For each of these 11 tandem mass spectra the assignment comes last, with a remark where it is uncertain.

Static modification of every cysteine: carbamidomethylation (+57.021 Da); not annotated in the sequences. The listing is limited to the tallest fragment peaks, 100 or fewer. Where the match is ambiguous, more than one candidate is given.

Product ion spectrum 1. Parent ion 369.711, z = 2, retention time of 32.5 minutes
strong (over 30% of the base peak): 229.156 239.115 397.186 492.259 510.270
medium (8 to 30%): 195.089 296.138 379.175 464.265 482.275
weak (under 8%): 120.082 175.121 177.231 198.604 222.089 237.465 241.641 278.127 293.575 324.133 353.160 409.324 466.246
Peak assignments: 229.156 is y2 | 510.270 is b5 | 492.259 is b5-H2O | 482.275 is a5
Peptide: NQPLGLP
ID confidence: 0.55
Measured neutral mass: 737.407 Da

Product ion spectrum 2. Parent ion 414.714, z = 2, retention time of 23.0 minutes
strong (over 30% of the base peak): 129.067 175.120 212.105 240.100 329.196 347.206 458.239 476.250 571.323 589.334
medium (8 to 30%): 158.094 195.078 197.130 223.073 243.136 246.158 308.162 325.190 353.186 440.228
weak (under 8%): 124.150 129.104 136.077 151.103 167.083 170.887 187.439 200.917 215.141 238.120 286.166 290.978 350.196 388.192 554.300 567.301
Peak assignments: 175.120 is y1 | 246.158 is y2 | 347.206 is y3 | 476.250 is y4 | 589.334 is y5 | 240.100 is b2 | 353.186 is b3 | 158.094 is y1-NH3 | 329.196 is y3-H2O | 458.239 is y4-H2O | 571.323 is y5-H2O | 286.166 is y5-H2O^2+ | 350.196 is y6-H2O^2+ | 223.073 is b2-NH3 | 212.105 is a2 | 325.190 is a3 | 215.141 is int. LE-CO | 243.136 is int. LE
Peptide: [-17.0265]-QQLETAR
ID confidence: 0.99
Modifications: cyclisation to pyroglutamate on the N-terminus; Cleavages seen: 5 of 6; Measured neutral mass: 827.413 Da

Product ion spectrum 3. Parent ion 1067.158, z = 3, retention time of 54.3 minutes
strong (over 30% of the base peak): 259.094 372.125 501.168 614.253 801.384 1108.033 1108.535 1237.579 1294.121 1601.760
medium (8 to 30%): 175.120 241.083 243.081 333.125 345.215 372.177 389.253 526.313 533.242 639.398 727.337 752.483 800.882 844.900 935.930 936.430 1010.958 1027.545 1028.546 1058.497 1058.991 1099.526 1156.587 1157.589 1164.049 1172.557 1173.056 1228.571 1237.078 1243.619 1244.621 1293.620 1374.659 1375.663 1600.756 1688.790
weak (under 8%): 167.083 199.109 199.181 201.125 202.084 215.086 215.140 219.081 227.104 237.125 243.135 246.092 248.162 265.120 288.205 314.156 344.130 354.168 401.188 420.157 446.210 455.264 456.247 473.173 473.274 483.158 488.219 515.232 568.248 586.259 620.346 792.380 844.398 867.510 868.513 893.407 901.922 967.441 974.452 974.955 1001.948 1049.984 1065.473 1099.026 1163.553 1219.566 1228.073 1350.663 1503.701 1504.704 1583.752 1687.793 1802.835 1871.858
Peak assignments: 248.162 is y2 | 345.215 is y3 | 473.274 is y4 | 620.346 is y5 | 974.452 is y15^2+ | 1108.033 is y18^2+ | 1172.557 is y19^2+ | 1237.078 is y20^2+ | 1293.620 is y21^2+ | 243.081 is b2 | 372.125 is b3 | 501.168 is b4 | 614.253 is b5 | 727.337 is b6 | 455.264 is y4-H2O | 1099.026 is y18-H2O^2+ | 1099.526 is y18-NH3^2+ | 1163.553 is y19-H2O^2+ | 1164.049 is y19-NH3^2+ | 1228.073 is y20-H2O^2+ | 1228.571 is y20-NH3^2+ | 483.158 is b4-H2O | 215.086 is a2 | 344.130 is a3 | 473.173 is a4 | 586.259 is a5 | 354.168 is int. EEL-H2O | 372.177 is int. EEL | 974.955 is y15^2+ isotope | 1108.535 is y18^2+ isotope | 1173.056 is y19^2+ isotope
Peptide: [-17.0265]-QMEELIEEPGLTCCICREGYKFQPTK
ID confidence: 0.99
Modifications: cyclisation to pyroglutamate on the N-terminus; Cleavages seen: 12 of 25; Measured neutral mass: 3198.452 Da

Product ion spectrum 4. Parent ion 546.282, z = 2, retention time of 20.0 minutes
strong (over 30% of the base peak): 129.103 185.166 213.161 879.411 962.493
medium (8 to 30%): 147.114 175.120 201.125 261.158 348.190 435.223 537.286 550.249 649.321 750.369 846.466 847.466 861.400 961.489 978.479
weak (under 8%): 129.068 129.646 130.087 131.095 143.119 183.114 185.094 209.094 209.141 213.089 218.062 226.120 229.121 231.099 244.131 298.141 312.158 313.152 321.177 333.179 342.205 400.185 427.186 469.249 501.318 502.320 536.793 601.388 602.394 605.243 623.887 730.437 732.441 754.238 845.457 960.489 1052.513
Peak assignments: 147.114 is y1 | 261.158 is y2 | 348.190 is y3 | 435.223 is y4 | 550.249 is y5 | 649.321 is y6 | 750.369 is y7 | 879.411 is y8 | 978.479 is y9 | 213.161 is b2 | 342.205 is b3 | 129.103 is y1-H2O | 130.087 is y1-NH3 | 244.131 is y2-NH3 | 861.400 is y8-H2O | 185.166 is a2 | 537.286 is parent-H2O^2+ | 183.114 is int. TV-H2O | 201.125 is int. TV | 213.089 is int. ET-H2O | 229.121 is int. VE | 231.099 is int. ET
Peptide: LVETVDSSNK
ID confidence: 0.99
Modifications: none; Cleavages seen: 9 of 9; Measured neutral mass: 1090.549 Da

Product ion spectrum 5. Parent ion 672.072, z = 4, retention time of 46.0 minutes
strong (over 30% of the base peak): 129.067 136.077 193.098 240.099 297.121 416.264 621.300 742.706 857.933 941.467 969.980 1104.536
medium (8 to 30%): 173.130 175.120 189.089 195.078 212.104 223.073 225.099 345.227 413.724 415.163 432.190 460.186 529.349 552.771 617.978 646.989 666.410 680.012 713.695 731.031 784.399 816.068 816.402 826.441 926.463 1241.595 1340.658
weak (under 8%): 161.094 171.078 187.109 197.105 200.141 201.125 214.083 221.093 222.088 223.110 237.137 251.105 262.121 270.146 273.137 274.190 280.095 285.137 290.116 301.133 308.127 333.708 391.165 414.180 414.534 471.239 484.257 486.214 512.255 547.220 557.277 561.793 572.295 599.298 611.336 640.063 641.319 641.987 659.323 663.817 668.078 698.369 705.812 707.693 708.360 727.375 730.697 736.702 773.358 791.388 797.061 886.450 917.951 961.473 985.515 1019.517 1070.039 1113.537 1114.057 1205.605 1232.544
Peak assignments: 175.120 is y1 | 274.190 is y2 | 345.227 is y3 | 416.264 is y4 | 529.349 is y5 | 666.410 is y6 | 333.708 is y6^2+ | 826.441 is y7 | 413.724 is y7^2+ | 941.467 is y8 | 471.239 is y8^2+ | 1104.536 is y9 | 552.771 is y9^2+ | 1241.595 is y10 | 621.300 is y10^2+ | 414.534 is y10^3+ | 1340.658 is y11 | 727.375 is y12^2+ | 784.399 is y13^2+ | 857.933 is y14^2+ | 572.295 is y14^3+ | 926.463 is y15^2+ | 617.978 is y15^3+ | 969.980 is y16^2+ | 646.989 is y16^3+ | 1019.517 is y17^2+ | 680.012 is y17^3+ | 1070.039 is y18^2+ | 713.695 is y18^3+ | 742.706 is y19^3+ | 797.061 is y20^3+ | 816.068 is y21^3+ | 240.099 is b2 | 297.121 is b3 | 460.186 is b4 | 547.220 is b5 | 486.214 is b9^2+ | 1232.544 is b11 | 791.388 is b14^2+ | 917.951 is y15-NH3^2+ | 961.473 is y16-NH3^2+ | 222.088 is b2-H2O | 223.073 is b2-NH3 | 280.095 is b3-NH3 | 212.104 is a2 | 432.190 is a4 | 161.094 is int. ST-CO | 171.078 is int. ST-H2O | 173.130 is int. TV-CO | 187.109 is int. VS | 189.089 is int. ST | 193.098 is int. GY-CO | 197.105 is int. SH-CO | 201.125 is int. TV | 221.093 is int. GY | 223.110 is int. YS-CO | 225.099 is int. SH | 237.137 is int. VH | 251.105 is int. YS | 262.121 is int. FN | 273.137 is int. HY-CO | 285.137 is int. HF | 290.116 is int. GYS-H2O | 301.133 is int. HY | 308.127 is int. GYS | 136.077 is imm(Y) | 816.402 is y21^3+ isotope
Peptide: [-17.0265]-QQGYSTVSHFNIVHYDCHLAAVR
ID confidence: 0.99
Modifications: cyclisation to pyroglutamate on the N-terminus; Cleavages seen: 21 of 22; Measured neutral mass: 2684.259 Da

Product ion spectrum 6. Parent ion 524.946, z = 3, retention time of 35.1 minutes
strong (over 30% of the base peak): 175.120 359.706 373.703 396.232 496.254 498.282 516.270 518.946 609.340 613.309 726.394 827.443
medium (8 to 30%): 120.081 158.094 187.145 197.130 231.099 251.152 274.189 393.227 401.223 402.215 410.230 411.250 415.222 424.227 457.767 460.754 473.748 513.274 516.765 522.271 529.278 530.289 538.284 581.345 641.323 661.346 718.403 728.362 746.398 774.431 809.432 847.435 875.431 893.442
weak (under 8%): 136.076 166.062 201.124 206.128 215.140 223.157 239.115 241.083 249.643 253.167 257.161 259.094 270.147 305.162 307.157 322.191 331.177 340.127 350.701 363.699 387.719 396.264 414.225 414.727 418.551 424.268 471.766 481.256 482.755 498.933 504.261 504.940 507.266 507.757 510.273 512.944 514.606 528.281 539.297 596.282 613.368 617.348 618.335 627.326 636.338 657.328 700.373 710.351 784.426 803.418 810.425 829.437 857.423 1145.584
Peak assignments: 175.120 is y1 | 274.189 is y2 | 411.250 is y3 | 206.128 is y3^2+ | 498.282 is y4 | 249.643 is y4^2+ | 613.309 is y5 | 307.157 is y5^2+ | 726.394 is y6 | 363.699 is y6^2+ | 827.443 is y7 | 414.225 is y7^2+ | 482.755 is y8^2+ | 539.297 is y9^2+ | 496.254 is b4 | 609.340 is b5 | 746.398 is b6 | 373.703 is b6^2+ | 424.227 is b7^2+ | 538.284 is b9^2+ | 158.094 is y1-NH3 | 257.161 is y2-NH3 | 481.256 is y4-NH3 | 596.282 is y5-NH3 | 809.432 is y7-H2O | 473.748 is y8-H2O^2+ | 530.289 is y9-H2O^2+ | 829.437 is b7-H2O | 415.222 is b7-H2O^2+ | 471.766 is b8-H2O^2+ | 529.278 is b9-H2O^2+ | 641.323 is b11-H2O^2+ | 197.130 is a2 | 581.345 is a5 | 718.403 is a6 | 518.946 is parent-H2O^3+ | 187.145 is int. TL-CO | 215.140 is int. TL | 223.157 is int. LH-CO | 239.115 is int. HT | 251.152 is int. LH | 340.127 is int. DSH | 414.727 is y7^2+ isotope
Peptide: [-17.0265]-QLRDLHTLDSHVR
ID confidence: 0.99
Modifications: cyclisation to pyroglutamate on the N-terminus; Cleavages seen: 9 of 12; Measured neutral mass: 1571.816 Da

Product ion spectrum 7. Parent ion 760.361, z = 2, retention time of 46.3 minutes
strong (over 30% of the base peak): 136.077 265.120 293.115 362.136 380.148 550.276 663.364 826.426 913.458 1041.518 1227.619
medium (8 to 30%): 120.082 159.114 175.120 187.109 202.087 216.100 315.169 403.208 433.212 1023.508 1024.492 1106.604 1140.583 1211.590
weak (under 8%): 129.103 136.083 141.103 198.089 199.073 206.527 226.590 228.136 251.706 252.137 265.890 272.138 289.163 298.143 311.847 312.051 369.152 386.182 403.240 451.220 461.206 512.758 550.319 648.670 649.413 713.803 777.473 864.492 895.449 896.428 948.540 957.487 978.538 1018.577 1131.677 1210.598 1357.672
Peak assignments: 175.120 is y1 | 289.163 is y2 | 403.208 is y3 | 550.276 is y4 | 663.364 is y5 | 826.426 is y6 | 913.458 is y7 | 1041.518 is y8 | 1140.583 is y9 | 1227.619 is y10 | 293.115 is b2 | 380.148 is b3 | 272.138 is y2-NH3 | 386.182 is y3-NH3 | 895.449 is y7-H2O | 896.428 is y7-NH3 | 1023.508 is y8-H2O | 1024.492 is y8-NH3 | 1210.598 is y10-NH3 | 362.136 is b3-H2O | 461.206 is b4-H2O | 265.120 is a2 | 159.114 is int. SV-CO | 187.109 is int. SV | 198.089 is int. QS-H2O | 216.100 is int. QS | 228.136 is int. VQ | 315.169 is int. SVQ | 120.082 is imm(F) | 136.077 is imm(Y)
Peptide: YESVQSYLFNNR
ID confidence: 0.99
Modifications: none; Cleavages seen: 10 of 11; Measured neutral mass: 1518.707 Da

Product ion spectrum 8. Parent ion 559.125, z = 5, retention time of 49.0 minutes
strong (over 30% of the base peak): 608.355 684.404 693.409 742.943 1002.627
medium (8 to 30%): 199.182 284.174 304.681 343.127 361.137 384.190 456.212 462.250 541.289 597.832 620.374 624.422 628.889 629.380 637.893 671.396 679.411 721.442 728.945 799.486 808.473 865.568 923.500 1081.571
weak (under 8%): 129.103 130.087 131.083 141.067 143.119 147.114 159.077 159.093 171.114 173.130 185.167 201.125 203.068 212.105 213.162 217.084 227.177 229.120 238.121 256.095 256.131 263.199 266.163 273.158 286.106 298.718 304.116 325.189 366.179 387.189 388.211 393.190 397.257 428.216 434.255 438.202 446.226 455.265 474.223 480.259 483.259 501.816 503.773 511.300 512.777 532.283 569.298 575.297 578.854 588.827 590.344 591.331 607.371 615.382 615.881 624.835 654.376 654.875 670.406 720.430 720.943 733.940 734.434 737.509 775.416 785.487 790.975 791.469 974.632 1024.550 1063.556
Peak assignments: 147.114 is y1 | 284.174 is y2 | 397.257 is y3 | 511.300 is y4 | 608.355 is y5 | 304.681 is y5^2+ | 721.442 is y6 | 808.473 is y7 | 923.500 is y8 | 462.250 is y8^2+ | 1024.550 is y9 | 512.777 is y9^2+ | 1081.571 is y10 | 541.289 is y10^2+ | 597.832 is y11^2+ | 654.376 is y12^2+ | 227.177 is b2 | 624.422 is b6 | 737.509 is b7 | 865.568 is b8 | 1002.627 is b9 | 501.816 is b9^2+ | 578.854 is b11^2+ | 629.380 is b12^2+ | 693.409 is b13^2+ | 742.943 is b14^2+ | 799.486 is b15^2+ | 129.103 is y1-H2O | 130.087 is y1-NH3 | 266.163 is y2-H2O | 591.331 is y5-NH3 | 503.773 is y9-H2O^2+ | 1063.556 is y10-H2O | 532.283 is y10-H2O^2+ | 588.827 is y11-H2O^2+ | 620.374 is b12-H2O^2+ | 684.404 is b13-H2O^2+ | 733.940 is b14-H2O^2+ | 734.434 is b14-NH3^2+ | 790.975 is b15-NH3^2+ | 199.182 is a2 | 974.632 is a9 | 131.083 is int. GT-CO | 141.067 is int. GT-H2O | 143.119 is int. GL-CO | 159.077 is int. GT | 171.114 is int. GL | 173.130 is int. SI-CO | 185.167 is int. VL-CO | 201.125 is int. SI | 203.068 is int. DS | 212.105 is int. PN | 213.162 is int. VL | 217.084 is int. TD | 238.121 is int. PGT-H2O | 256.131 is int. PGT | 286.106 is int. TDS-H2O | 304.116 is int. TDS | 325.189 is int. IPN | 361.137 is int. GTDS | 384.190 is int. PGTQ | 387.189 is int. IGTD | 393.190 is int. HPGT | 483.259 is int. PGTQV | 654.875 is y12^2+ isotope
Peptide: LLRGLAIQHPGTQVLIGTDSIPNLHK
ID confidence: 0.99
Modifications: none; Cleavages seen: 20 of 25; Measured neutral mass: 2790.589 Da

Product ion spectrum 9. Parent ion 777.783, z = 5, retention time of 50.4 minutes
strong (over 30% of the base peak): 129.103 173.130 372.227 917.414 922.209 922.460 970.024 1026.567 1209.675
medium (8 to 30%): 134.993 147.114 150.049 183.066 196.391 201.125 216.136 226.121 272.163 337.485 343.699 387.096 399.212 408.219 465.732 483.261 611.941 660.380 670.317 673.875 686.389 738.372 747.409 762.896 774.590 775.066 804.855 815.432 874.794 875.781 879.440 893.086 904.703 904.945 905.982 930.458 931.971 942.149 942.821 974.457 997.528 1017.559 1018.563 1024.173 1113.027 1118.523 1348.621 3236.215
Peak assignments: 147.114 is y1 | 372.227 is y3 | 686.389 is y6 | 343.699 is y6^2+ | 815.432 is y7 | 408.219 is y7^2+ | 930.458 is y8 | 465.732 is y8^2+ | 1118.523 is y10 | 1348.621 is y12 | 804.855 is y14^2+ | 917.414 is y16^2+ | 611.941 is y16^3+ | 201.125 is b2 | 272.163 is b3 | 997.528 is b9 | 1209.675 is b11 | 673.875 is b12^2+ | 747.409 is b13^2+ | 905.982 is b16^2+ | 970.024 is b17^2+ | 1026.567 is b18^2+ | 942.149 is b25^3+ | 1024.173 is b27^3+ | 129.103 is y1-H2O | 483.261 is y4-H2O | 399.212 is y7-H2O^2+ | 1017.559 is b18-H2O^2+ | 173.130 is a2 | 216.136 is int. SK | 226.121 is int. PQ
Peptide: SIAIMRPNNLVHFTESKLPQMETEGMDEGKEPQK
ID confidence: 0.99
Modifications: none; Cleavages seen: 18 of 33; Measured neutral mass: 3883.879 Da

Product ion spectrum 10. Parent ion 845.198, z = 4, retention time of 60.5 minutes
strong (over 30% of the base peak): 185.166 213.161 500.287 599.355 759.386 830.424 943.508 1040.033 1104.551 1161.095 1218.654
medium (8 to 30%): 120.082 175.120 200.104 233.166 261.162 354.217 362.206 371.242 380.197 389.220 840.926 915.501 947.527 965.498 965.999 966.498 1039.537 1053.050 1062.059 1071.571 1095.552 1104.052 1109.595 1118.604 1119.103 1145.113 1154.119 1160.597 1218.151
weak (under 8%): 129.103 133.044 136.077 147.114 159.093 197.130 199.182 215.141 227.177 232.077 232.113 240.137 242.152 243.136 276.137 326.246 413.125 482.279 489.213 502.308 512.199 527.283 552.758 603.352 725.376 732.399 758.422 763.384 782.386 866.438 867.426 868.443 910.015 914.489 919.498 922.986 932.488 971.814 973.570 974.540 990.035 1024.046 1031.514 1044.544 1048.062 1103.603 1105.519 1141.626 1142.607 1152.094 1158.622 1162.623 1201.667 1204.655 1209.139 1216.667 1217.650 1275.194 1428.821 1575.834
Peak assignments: 175.120 is y1 | 371.242 is y3 | 500.287 is y4 | 599.355 is y5 | 759.386 is y6 | 380.197 is y6^2+ | 830.424 is y7 | 943.508 is y8 | 1071.571 is y9 | 1142.607 is y10 | 261.162 is b2 | 389.220 is b3 | 502.308 is b4 | 603.352 is b5 | 732.399 is b6 | 947.527 is b8 | 1158.622 is b10 | 910.015 is b16^2+ | 990.035 is b17^2+ | 1062.059 is b19^2+ | 1118.604 is b20^2+ | 1154.119 is b21^2+ | 1218.151 is b22^2+ | 354.217 is y3-NH3 | 482.279 is y4-H2O | 527.283 is y9-H2O^2+ | 1053.050 is b19-H2O^2+ | 1109.595 is b20-H2O^2+ | 1145.113 is b21-H2O^2+ | 1209.139 is b22-H2O^2+ | 233.166 is a2 | 197.130 is int. PV | 199.182 is int. LL-CO | 200.104 is int. AQ | 215.141 is int. LT | 227.177 is int. LL | 232.077 is int. AC | 242.152 is int. QL | 276.137 is int. FQ | 120.082 is imm(F) | 133.044 is imm(C(cam)) | 1119.103 is b20^2+ isotope | 1218.654 is b22^2+ isotope
Peptide: LFQLTEKSPNPSLLHLCGSLAQLACVEPVR
ID confidence: 0.99
Modifications: only the fixed ones; Cleavages seen: 19 of 29; Measured neutral mass: 3376.763 Da

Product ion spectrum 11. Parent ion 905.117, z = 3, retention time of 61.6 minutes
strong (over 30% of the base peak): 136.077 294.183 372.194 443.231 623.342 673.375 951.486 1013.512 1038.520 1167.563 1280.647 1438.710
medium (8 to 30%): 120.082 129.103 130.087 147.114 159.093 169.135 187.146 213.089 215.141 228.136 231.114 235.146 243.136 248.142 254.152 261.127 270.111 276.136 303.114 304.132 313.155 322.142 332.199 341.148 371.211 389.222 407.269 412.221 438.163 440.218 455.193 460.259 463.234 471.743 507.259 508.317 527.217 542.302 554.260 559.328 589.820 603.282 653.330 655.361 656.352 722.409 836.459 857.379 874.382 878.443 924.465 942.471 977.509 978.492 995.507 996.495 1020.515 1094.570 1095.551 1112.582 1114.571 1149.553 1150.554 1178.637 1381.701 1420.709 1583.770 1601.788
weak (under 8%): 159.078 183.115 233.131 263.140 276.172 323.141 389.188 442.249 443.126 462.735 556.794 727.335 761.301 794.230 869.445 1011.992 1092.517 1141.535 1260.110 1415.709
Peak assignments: 147.114 is y1 | 294.183 is y2 | 407.269 is y3 | 508.317 is y4 | 623.342 is y5 | 722.409 is y6 | 836.459 is y7 | 951.486 is y8 | 1038.520 is y9 | 1167.563 is y10 | 1280.647 is y11 | 1381.701 is y12 | 1438.710 is y13 | 1601.788 is y14 | 276.136 is b2 | 389.222 is b3 | 460.259 is b4 | 559.328 is b5 | 673.375 is b6 | 942.471 is b9 | 1013.512 is b10 | 1112.582 is b11 | 129.103 is y1-H2O | 130.087 is y1-NH3 | 276.172 is y2-H2O | 1020.515 is y9-H2O | 1149.553 is y10-H2O | 1420.709 is y13-H2O | 1583.770 is y14-H2O | 1011.992 is y19-H2O^2+ | 371.211 is b3-H2O | 372.194 is b3-NH3 | 442.249 is b4-H2O | 443.231 is b4-NH3 | 542.302 is b5-NH3 | 655.361 is b6-H2O | 656.352 is b6-NH3 | 924.465 is b9-H2O | 995.507 is b10-H2O | 996.495 is b10-NH3 | 1094.570 is b11-H2O | 1095.551 is b11-NH3 | 1415.709 is b14-H2O | 248.142 is a2 | 159.078 is int. GT | 187.146 is int. TI-CO | 213.089 is int. PD | 215.141 is int. TI | 228.136 is int. GAV | 235.146 is int. VY-CO | 243.136 is int. IE | 263.140 is int. VY | 270.111 is int. PDG | 304.132 is int. YGT-H2O | 322.142 is int. YGT | 332.199 is int. FLA | 341.148 is int. PDGA | 440.218 is int. PDGAV | 603.282 is int. PDGAVY | 120.082 is imm(F) | 136.077 is imm(Y) | 1150.554 is y10-H2O isotope
Peptide: QFLAVNPDGAVYGTIESDNVDTIFK
ID confidence: 0.99
Modifications: none; Cleavages seen: 21 of 24; Measured neutral mass: 2712.329 Da

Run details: Digested with trypsin. Instrument and fragmentation method: Orbitrap Exploris 480, HCD.